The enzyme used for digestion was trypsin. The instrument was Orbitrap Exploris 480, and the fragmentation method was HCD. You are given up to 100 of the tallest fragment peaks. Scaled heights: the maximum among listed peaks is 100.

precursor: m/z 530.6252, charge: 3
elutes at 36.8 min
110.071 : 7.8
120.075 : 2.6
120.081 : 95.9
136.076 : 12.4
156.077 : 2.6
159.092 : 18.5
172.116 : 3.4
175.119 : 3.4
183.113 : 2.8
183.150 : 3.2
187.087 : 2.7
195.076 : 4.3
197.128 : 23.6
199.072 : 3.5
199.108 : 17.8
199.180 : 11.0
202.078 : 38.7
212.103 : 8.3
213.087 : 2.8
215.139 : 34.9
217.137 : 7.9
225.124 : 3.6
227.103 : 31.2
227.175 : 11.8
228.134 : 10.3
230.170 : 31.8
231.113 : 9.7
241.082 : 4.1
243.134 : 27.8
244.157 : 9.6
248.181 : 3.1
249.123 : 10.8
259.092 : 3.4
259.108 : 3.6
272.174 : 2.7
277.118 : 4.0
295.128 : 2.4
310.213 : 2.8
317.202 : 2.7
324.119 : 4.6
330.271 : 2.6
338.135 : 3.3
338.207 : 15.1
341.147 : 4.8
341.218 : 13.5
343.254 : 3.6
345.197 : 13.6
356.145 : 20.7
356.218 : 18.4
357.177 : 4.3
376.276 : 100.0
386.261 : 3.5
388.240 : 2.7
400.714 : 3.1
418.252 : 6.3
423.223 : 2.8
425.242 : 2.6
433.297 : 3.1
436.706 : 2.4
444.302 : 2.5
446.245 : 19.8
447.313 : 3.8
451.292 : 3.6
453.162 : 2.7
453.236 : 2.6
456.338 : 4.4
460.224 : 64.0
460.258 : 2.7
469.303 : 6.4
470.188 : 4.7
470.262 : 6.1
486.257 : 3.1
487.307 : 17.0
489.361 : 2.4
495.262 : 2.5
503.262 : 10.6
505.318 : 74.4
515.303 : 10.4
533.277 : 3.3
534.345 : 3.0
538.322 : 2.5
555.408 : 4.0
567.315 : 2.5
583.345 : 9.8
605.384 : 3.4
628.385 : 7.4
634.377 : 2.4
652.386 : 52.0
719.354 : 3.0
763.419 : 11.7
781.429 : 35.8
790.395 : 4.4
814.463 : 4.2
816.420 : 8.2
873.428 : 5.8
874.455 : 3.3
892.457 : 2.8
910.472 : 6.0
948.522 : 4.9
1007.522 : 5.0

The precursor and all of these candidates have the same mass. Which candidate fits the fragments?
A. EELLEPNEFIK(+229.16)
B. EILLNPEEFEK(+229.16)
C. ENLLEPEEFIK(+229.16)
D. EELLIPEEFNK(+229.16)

The answer is B, EILLNPEEFEK(+229.16).

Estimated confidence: almost certain
Annotation:
m/z 376.276: y(1)
m/z 120.081: Imm-F
m/z 505.318: y(2)
m/z 652.386: y(3)
m/z 781.429: y(4)
m/z 215.139: a(2)
m/z 230.170: tag ion
m/z 227.103: internal PE
m/z 243.134: b(2)
m/z 356.145: internal PEE
m/z 356.218: b(3)
m/z 199.108: internal PE-CO
m/z 487.307: y(2)-H2O
m/z 338.207: b(3)-H2O
m/z 341.218: internal LLN
m/z 227.175: internal IL
m/z 763.419: y(4)-H2O
m/z 199.180: internal IL-CO
m/z 249.123: internal EF-CO
m/z 228.134: internal LN
m/z 583.345: b(5)
m/z 244.157: y(2)-H2O(2+)
m/z 212.103: internal NP
m/z 469.303: b(4)
m/z 910.472: y(5)
m/z 1007.522: y(6)
m/z 341.147: internal NPE
m/z 470.188: internal NPEE
m/z 241.082: internal EE-H2O
m/z 277.118: internal EF
m/z 225.124: b(2)-H2O
m/z 451.292: b(4)-H2O
m/z 259.108: internal EF-H2O
m/z 259.092: internal EE
m/z 338.135: internal PEE-H2O
m/z 892.457: y(5)-H2O
m/z 495.262: y(6)-H2O(2+)
m/z 634.377: y(3)-H2O